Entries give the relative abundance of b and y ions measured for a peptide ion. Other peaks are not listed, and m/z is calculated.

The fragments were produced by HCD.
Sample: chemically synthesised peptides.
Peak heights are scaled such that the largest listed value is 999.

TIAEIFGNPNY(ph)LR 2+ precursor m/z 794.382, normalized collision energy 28
mz:175.119 ab:50 y(1)
mz:215.139 ab:290 b(2)
mz:286.176 ab:190 b(3)
mz:288.203 ab:50 y(2)
mz:415.219 ab:450 b(4)
mz:528.303 ab:110 b(5)
mz:530.734 ab:60 y(8)++
mz:531.233 ab:30 y(3)
mz:587.276 ab:50 y(9)++
mz:645.276 ab:20 y(4)
mz:675.371 ab:30 b(6)
mz:687.316 ab:30 y(11)++
mz:732.393 ab:20 b(7)
mz:742.328 ab:729 y(5)
mz:856.371 ab:210 y(6)
mz:913.393 ab:789 y(7)
mz:1060.461 ab:999 y(8)
mz:1173.545 ab:300 y(9)
mz:1302.588 ab:90 y(10)
mz:1373.625 ab:250 y(11)

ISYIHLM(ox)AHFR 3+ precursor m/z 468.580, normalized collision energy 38
mz:175.119 ab:908 y(1)
mz:201.123 ab:545 b(2)
mz:230.127 ab:91 y(3)++
mz:322.187 ab:386 y(2)
mz:364.187 ab:23 b(3)
mz:395.705 ab:45 y(6)++
mz:459.246 ab:340 y(3)
mz:464.235 ab:999 y(7)++
mz:473.247 ab:227 b(8)++
mz:520.777 ab:136 y(8)++
mz:530.283 ab:681 y(4)
mz:602.308 ab:23 y(9)++
mz:614.330 ab:795 b(5)
mz:645.824 ab:91 y(10)++
mz:677.319 ab:568 y(5)
mz:727.414 ab:749 b(6)
mz:790.403 ab:726 y(6)
mz:927.462 ab:340 y(7)
mz:1040.546 ab:45 y(8)

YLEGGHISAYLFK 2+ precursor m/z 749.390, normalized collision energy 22
mz:147.113 ab:210 y(1)
mz:277.155 ab:420 b(2)
mz:294.181 ab:340 y(2)
mz:406.197 ab:160 b(3)
mz:407.265 ab:140 y(3)
mz:463.219 ab:40 b(4)
mz:489.774 ab:60 y(8)++
mz:518.285 ab:30 y(9)++
mz:520.240 ab:50 b(5)
mz:546.261 ab:30 b(10)++
mz:546.795 ab:270 y(10)++
mz:570.329 ab:80 y(4)
mz:602.803 ab:130 b(11)++
mz:611.317 ab:999 y(11)++
mz:641.366 ab:70 y(5)
mz:657.299 ab:190 b(6)
mz:667.859 ab:290 y(12)++
mz:676.338 ab:20 b(12)++
mz:728.398 ab:330 y(6)
mz:770.383 ab:210 b(7)
mz:841.482 ab:160 y(7)
mz:857.415 ab:40 b(8)
mz:928.452 ab:60 b(9)
mz:978.541 ab:100 y(8)
mz:1035.562 ab:60 y(9)
mz:1091.516 ab:100 b(10)
mz:1092.584 ab:250 y(10)
mz:1204.600 ab:170 b(11)
mz:1221.626 ab:230 y(11)
mz:1351.668 ab:120 b(12)

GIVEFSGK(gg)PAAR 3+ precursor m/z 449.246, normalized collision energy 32
mz:171.113 ab:160 b(2)
mz:175.119 ab:80 y(1)
mz:207.627 ab:70 y(4)++
mz:246.156 ab:40 y(2)
mz:270.181 ab:40 b(3)
mz:317.193 ab:50 y(3)
mz:328.696 ab:30 y(5)++
mz:357.206 ab:50 y(6)++
mz:399.224 ab:10 b(4)
mz:400.722 ab:50 y(7)++
mz:414.246 ab:999 y(4)
mz:474.257 ab:100 y(8)++
mz:538.778 ab:10 y(9)++
mz:656.384 ab:60 y(5)
mz:713.405 ab:260 y(6)
mz:800.437 ab:430 y(7)
mz:947.506 ab:340 y(8)
mz:1076.548 ab:40 y(9)

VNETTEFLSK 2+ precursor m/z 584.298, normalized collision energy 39
mz:147.113 ab:330 y(1)
mz:214.119 ab:559 b(2)
mz:234.145 ab:999 y(2)
mz:343.161 ab:100 b(3)
mz:347.229 ab:460 y(3)
mz:494.297 ab:529 y(4)
mz:623.340 ab:210 y(5)
mz:724.388 ab:330 y(6)
mz:825.435 ab:270 y(7)
mz:954.478 ab:130 y(8)
mz:1068.521 ab:70 y(9)

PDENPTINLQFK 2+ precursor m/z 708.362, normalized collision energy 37
mz:147.113 ab:160 y(1)
mz:213.087 ab:999 b(2)
mz:294.181 ab:470 y(2)
mz:342.130 ab:649 b(3)
mz:422.240 ab:190 y(3)
mz:456.173 ab:330 b(4)
mz:480.779 ab:60 y(8)++
mz:535.324 ab:210 y(4)
mz:553.225 ab:30 b(5)
mz:649.367 ab:360 y(5)
mz:654.273 ab:40 b(6)
mz:762.451 ab:150 y(6)
mz:767.357 ab:30 b(7)
mz:863.499 ab:100 y(7)
mz:881.400 ab:40 b(8)
mz:960.551 ab:400 y(8)
mz:994.484 ab:10 b(9)
mz:1074.594 ab:40 y(9)
mz:1203.637 ab:20 y(10)
mz:1318.664 ab:30 y(11)

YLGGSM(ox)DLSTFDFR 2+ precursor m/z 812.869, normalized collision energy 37
mz:175.119 ab:150 y(1)
mz:277.155 ab:90 b(2)
mz:322.187 ab:999 y(2)
mz:334.176 ab:20 b(3)
mz:437.214 ab:60 y(3)
mz:584.283 ab:70 y(4)
mz:685.330 ab:140 y(5)
mz:772.362 ab:400 y(6)
mz:885.446 ab:270 y(7)
mz:1000.473 ab:200 y(8)
mz:1147.509 ab:10 y(9)
mz:1348.584 ab:50 y(12)

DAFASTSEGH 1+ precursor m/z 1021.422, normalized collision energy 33
mz:156.077 ab:839 y(1)
mz:187.071 ab:70 b(2)
mz:213.098 ab:999 y(2)
mz:334.140 ab:659 b(3)
mz:342.141 ab:400 y(3)
mz:405.177 ab:450 b(4)
mz:429.173 ab:789 y(4)
mz:492.209 ab:170 b(5)
mz:530.221 ab:480 y(5)
mz:593.257 ab:40 b(6)
mz:617.253 ab:549 y(6)
mz:680.289 ab:40 b(7)
mz:688.290 ab:270 y(7)
mz:809.331 ab:20 b(8)
mz:835.358 ab:140 y(8)
mz:866.353 ab:20 b(9)
mz:906.395 ab:80 y(9)

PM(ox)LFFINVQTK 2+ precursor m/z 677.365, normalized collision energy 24
mz:147.113 ab:130 y(1)
mz:245.095 ab:919 b(2)
mz:248.160 ab:250 y(2)
mz:358.180 ab:519 b(3)
mz:376.219 ab:190 y(3)
mz:475.287 ab:40 y(4)
mz:505.248 ab:320 b(4)
mz:589.330 ab:320 y(5)
mz:628.839 ab:180 y(10)++
mz:652.316 ab:140 b(5)
mz:702.414 ab:300 y(6)
mz:765.400 ab:130 b(6)
mz:849.483 ab:669 y(7)
mz:879.443 ab:100 b(7)
mz:978.512 ab:60 b(8)
mz:996.551 ab:859 y(8)
mz:1106.570 ab:40 b(9)
mz:1109.635 ab:999 y(9)
mz:1256.671 ab:130 y(10)

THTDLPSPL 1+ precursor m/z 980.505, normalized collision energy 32
mz:229.155 ab:460 y(2)
mz:239.114 ab:729 b(2)
mz:316.187 ab:80 y(3)
mz:340.162 ab:230 b(3)
mz:413.239 ab:250 y(4)
mz:455.188 ab:999 b(4)
mz:526.324 ab:70 y(5)
mz:568.273 ab:959 b(5)
mz:665.325 ab:60 b(6)
mz:752.357 ab:140 b(7)
mz:879.457 ab:70 y(8)

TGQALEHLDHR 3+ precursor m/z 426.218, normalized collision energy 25
mz:159.076 ab:350 b(2)
mz:175.119 ab:130 y(1)
mz:287.135 ab:100 b(3)
mz:312.178 ab:999 y(2)
mz:339.178 ab:200 y(5)++
mz:358.172 ab:40 b(4)
mz:403.699 ab:120 y(6)++
mz:427.205 ab:120 y(3)
mz:460.241 ab:270 y(7)++
mz:495.759 ab:869 y(8)++
mz:540.289 ab:170 y(4)
mz:551.767 ab:340 b(10)++
mz:559.789 ab:290 y(9)++
mz:588.299 ab:859 y(10)++
mz:677.348 ab:180 y(5)
mz:806.390 ab:130 y(6)
mz:919.474 ab:40 y(7)
mz:990.512 ab:40 y(8)

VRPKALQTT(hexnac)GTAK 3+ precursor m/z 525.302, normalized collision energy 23
mz:147.113 ab:240 y(1)
mz:218.150 ab:190 y(2)
mz:256.177 ab:589 b(2)
mz:333.227 ab:719 b(6)++
mz:397.256 ab:150 b(7)++
mz:447.780 ab:200 b(8)++
mz:455.230 ab:130 y(7)++
mz:481.325 ab:140 b(4)
mz:552.362 ab:140 b(5)
mz:659.864 ab:200 y(11)++
mz:665.446 ab:490 b(6)
mz:680.346 ab:220 y(5)
mz:781.394 ab:999 y(6)
mz:793.504 ab:130 b(7)
mz:909.452 ab:240 y(7)

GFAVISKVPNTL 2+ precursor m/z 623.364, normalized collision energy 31
mz:132.102 ab:20 y(1)
mz:205.097 ab:490 b(2)
mz:233.150 ab:80 y(2)
mz:276.134 ab:999 b(3)
mz:375.203 ab:300 b(4)
mz:436.266 ab:20 y(8)++
mz:444.245 ab:779 y(4)
mz:488.287 ab:70 b(5)
mz:543.314 ab:100 y(5)
mz:575.319 ab:20 b(6)
mz:671.409 ab:90 y(6)
mz:703.414 ab:20 b(7)
mz:758.441 ab:350 y(7)
mz:802.482 ab:140 b(8)
mz:871.525 ab:350 y(8)
mz:970.593 ab:70 y(9)
mz:1013.578 ab:20 b(10)
mz:1041.630 ab:30 y(10)